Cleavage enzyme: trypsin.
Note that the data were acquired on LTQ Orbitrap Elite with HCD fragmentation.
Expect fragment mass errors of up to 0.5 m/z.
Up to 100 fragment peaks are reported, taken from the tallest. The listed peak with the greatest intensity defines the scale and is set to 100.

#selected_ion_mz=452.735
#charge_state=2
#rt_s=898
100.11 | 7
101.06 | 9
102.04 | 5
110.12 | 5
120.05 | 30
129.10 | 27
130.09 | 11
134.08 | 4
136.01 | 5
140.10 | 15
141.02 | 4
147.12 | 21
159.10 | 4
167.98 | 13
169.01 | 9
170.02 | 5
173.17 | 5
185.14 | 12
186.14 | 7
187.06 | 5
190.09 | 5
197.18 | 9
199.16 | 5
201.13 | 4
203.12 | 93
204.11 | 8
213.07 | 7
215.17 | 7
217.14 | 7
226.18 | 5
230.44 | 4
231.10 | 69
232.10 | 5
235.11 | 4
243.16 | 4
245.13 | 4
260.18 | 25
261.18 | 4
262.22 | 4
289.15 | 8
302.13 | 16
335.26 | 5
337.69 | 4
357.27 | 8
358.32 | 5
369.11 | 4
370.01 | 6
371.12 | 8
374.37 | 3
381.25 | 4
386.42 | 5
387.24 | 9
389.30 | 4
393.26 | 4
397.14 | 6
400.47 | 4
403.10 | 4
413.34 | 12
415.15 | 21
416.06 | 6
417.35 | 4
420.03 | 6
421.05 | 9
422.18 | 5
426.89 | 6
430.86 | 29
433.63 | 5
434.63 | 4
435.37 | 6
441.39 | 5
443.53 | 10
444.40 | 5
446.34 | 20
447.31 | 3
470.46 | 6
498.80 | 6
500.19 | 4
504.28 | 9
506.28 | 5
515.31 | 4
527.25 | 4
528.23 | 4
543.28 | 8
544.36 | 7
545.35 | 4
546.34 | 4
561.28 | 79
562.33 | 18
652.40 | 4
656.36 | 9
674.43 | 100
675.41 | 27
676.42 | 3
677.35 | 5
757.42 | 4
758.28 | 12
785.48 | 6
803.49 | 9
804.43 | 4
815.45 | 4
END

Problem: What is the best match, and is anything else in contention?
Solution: TEIDGELK [very strong, 99%]

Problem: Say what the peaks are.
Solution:
129.10 → y1-H2O
147.12 → y1
203.12 → a2
213.07 → b2-H2O
231.10 → b2
243.16 → y2-NH3
260.18 → y2
389.30 → y3
446.34 → y4
447.31 → y4 M+1
543.28 → y5-H2O
561.28 → y5
562.33 → y5 M+1
656.36 → y6-H2O
674.43 → y6
675.41 → y6 M+1
758.28 → b7
803.49 → y7
804.43 → y7 M+1

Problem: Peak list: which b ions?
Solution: b2 and b7.

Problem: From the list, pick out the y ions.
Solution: y1, y2, y3, y4, y5, y6 and y7.

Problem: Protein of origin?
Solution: Acetylglutamate kinase (argB, B8I8A5, Ruminiclostridium cellulolyticum), residues 139 to 146.